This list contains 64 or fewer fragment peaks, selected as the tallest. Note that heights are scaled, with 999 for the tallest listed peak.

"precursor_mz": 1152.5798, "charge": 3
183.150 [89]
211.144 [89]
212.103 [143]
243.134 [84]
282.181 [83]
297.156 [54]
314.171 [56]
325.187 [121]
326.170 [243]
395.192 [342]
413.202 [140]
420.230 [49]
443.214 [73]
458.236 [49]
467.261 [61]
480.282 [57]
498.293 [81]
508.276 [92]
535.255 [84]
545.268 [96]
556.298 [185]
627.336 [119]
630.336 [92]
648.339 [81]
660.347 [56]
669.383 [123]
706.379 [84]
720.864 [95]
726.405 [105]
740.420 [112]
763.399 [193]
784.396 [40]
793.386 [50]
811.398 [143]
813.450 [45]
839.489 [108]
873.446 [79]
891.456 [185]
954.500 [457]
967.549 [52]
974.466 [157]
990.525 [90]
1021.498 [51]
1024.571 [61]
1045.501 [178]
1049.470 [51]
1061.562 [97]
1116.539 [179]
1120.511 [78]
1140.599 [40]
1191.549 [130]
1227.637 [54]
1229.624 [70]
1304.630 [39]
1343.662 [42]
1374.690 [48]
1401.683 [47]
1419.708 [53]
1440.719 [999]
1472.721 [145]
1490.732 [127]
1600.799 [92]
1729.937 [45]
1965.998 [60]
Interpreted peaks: 282.181 = b3-H2O, 325.187 = int IPN, 326.170 = int PLD, 413.202 = int PLDS, 420.230 = y3, 467.261 = int PNLAA, 480.282 = b5-H2O, 498.293 = b5, 535.255 = y4, 648.339 = y5, 720.864 = y12^2, 793.386 = y6-H2O, 811.398 = y6, 813.450 = b8-H2O, 974.466 = y7, 1045.501 = y8, 1116.539 = y9, 1229.624 = y10, 1304.630 = y23-NH3^2, 1343.662 = y11, 1401.683 = b13-H2O, 1440.719 = y12, 1472.721 = b14-H2O, 1490.732 = b14, 1965.998 = y17
Sequence: LSVPTYGLQC[Carbamidomethyl]TQAAPLDSIPNLAAYYIDC[Carbamidomethyl]IK (confidence 0.90)
Error: +0.7 ppm
Bonds covered: 12 of 30
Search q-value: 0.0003
Protein: Fatty acid synthase (Fasn, P12785)
Residues: 2258-2288
Protein's organism: Rattus norvegicus
Residues whose order the peaks leave open: L1-T5, Y6-A14, P15-I19, C29-K31

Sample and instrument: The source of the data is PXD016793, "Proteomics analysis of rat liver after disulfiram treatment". Sample: Rattus norvegicus. Proteolysis was carried out with trypsin. The mass spectrometer used was Q Exactive, with HCD as the fragmentation method.